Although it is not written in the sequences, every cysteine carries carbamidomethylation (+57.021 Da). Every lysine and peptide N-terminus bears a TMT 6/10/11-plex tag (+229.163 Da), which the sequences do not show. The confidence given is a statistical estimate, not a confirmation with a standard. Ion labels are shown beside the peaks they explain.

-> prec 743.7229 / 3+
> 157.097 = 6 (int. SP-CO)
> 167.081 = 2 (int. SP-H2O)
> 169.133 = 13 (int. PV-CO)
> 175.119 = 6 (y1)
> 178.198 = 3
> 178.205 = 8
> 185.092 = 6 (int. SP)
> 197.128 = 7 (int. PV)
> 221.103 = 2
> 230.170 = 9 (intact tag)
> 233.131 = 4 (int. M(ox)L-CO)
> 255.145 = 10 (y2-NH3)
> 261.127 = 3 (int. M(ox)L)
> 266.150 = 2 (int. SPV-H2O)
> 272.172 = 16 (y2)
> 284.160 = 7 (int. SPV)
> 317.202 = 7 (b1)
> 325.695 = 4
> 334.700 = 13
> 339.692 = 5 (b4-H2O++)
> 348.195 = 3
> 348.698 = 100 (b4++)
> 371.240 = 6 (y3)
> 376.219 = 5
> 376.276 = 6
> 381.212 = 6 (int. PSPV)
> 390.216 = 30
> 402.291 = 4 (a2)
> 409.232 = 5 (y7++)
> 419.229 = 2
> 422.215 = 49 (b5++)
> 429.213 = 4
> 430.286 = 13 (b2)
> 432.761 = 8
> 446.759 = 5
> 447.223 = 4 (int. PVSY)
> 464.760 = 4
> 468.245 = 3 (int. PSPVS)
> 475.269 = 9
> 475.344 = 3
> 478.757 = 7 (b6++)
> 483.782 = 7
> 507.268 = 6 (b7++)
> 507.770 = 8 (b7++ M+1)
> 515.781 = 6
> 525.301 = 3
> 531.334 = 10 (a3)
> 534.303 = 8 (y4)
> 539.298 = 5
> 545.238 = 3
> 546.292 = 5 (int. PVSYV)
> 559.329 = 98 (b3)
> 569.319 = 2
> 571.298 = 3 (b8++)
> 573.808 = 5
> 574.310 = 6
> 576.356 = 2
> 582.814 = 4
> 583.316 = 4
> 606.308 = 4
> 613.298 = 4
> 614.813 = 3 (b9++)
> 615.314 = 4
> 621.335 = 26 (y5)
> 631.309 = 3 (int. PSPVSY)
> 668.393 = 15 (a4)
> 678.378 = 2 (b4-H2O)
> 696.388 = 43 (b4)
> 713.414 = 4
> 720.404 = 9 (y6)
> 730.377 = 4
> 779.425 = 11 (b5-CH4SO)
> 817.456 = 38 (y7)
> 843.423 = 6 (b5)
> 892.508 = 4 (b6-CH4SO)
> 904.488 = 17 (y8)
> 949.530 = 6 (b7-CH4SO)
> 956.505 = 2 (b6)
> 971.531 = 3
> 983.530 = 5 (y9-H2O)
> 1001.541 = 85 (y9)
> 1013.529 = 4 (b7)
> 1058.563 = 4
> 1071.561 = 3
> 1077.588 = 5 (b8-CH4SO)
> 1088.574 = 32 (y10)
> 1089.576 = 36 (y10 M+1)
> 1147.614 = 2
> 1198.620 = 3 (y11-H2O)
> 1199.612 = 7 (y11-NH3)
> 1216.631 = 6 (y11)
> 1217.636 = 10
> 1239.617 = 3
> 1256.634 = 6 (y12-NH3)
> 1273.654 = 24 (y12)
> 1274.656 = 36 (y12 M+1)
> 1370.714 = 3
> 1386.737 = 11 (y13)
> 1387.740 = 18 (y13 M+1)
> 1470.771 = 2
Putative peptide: SLEHM(ox)LGQSPSPVSYVPR, 99%
Calculated mass: 2228.1462 Da
Mass error: +0.3 ppm
Share of listed intensity explained: 81%
Observed mass: 2228.147 Da

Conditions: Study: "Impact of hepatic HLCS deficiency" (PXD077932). The sample originates from Mus musculus. Sample conditions: run type: fraction series; material: liver; genotype: Hlcs floxed; time: 24 h fasted; tmt mix: eGFP-injected control and iCre-injected Hlcs liver knockout; fraction: 2. The protease here was trypsin. Fragmentation by HCD; spectra measured on Orbitrap Fusion Lumos.